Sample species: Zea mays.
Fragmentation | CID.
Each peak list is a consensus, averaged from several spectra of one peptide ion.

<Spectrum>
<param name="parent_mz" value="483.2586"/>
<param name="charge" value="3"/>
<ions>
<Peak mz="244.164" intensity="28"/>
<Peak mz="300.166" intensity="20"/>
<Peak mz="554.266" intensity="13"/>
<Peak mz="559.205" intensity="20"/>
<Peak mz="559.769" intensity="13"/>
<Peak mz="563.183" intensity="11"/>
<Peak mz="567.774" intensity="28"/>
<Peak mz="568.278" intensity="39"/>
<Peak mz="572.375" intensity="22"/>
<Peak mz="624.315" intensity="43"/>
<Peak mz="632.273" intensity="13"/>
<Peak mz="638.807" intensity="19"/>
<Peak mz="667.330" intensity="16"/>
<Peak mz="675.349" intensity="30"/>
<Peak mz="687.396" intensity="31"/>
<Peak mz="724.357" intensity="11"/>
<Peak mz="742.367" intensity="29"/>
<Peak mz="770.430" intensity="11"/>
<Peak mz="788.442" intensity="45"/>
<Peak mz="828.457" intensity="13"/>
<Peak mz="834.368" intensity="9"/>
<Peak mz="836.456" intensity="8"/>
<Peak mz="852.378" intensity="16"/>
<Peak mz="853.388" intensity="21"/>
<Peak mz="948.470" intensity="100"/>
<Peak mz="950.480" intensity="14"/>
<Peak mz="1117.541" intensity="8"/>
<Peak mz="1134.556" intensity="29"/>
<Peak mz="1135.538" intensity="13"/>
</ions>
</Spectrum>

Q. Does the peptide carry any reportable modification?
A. The answer is yes: carbamidomethylation on C5.

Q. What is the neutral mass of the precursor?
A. 1446.754 Da, where the mass equals 3 times (m/z − 1.00728).

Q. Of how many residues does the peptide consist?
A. 12 residues in total.

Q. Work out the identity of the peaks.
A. 948.470 [y8] | 788.442 [y7] | 624.315 [y10^2] | 568.278 [y9^2 isotope] | 687.396 [y6] | 1134.556 [y9] | 567.774 [y9^2] | 244.164 [y2] | 572.375 [y5] | 300.166 [internal LW] | 563.183 [internal WC[+57.0215]TD] | 770.430 [y7-H2O] | 1117.541 [y9-NH3]

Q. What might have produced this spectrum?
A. VTLWC[+57.0215]TDSLKPK (0.99)

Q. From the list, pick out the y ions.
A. y2, y5, y6, y7, y8, y9 and y10.

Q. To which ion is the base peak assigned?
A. m/z 948.470, ion y8, the last 8 residues (CTDSLKPK), charge 1+.

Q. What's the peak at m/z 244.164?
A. The ion y2 gives the peak at m/z 244.164; it corresponds to the last 2 residues (PK), charge 1+.